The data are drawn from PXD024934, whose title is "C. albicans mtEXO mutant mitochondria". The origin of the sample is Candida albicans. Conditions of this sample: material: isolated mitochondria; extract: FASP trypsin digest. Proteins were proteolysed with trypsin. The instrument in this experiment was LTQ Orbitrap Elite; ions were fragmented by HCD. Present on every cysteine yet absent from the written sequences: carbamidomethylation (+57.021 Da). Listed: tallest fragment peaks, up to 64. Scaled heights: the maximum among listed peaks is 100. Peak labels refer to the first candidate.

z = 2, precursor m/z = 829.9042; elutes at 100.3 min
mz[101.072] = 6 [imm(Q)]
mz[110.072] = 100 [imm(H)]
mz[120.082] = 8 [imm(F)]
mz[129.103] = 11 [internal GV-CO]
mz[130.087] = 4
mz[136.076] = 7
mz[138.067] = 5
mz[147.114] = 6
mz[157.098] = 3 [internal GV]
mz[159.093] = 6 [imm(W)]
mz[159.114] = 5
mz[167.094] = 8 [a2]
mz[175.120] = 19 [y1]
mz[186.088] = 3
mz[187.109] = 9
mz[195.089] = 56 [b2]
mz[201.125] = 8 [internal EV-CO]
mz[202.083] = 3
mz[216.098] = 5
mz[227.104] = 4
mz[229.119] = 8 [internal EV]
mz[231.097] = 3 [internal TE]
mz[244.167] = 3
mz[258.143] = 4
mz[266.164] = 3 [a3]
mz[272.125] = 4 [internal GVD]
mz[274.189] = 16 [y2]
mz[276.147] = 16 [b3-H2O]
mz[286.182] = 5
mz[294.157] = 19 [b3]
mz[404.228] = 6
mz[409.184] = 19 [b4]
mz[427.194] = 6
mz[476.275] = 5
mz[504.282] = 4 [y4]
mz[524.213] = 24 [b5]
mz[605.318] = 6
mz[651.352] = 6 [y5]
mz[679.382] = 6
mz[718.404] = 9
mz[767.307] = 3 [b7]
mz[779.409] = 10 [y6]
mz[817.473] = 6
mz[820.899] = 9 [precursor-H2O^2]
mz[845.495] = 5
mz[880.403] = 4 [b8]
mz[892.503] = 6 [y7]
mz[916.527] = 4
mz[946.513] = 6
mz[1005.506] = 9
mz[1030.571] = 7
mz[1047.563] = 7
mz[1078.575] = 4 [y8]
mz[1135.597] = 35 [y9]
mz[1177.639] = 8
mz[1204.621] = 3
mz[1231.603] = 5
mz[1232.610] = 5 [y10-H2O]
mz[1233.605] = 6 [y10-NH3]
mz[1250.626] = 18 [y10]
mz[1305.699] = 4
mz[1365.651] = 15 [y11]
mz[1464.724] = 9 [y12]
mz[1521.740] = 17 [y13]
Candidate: HGVDN(+0.98)GWIQFTEVR (prob. 0.99)
Mods: deamidation on N5
Elemental formula: C74H107N21O23
Calculated mass: 1657.7849 Da
Error: +5.4 ppm
Backbone bonds with an ion: 12 of 13
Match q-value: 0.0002
Precursor neutral mass: 1657.794 Da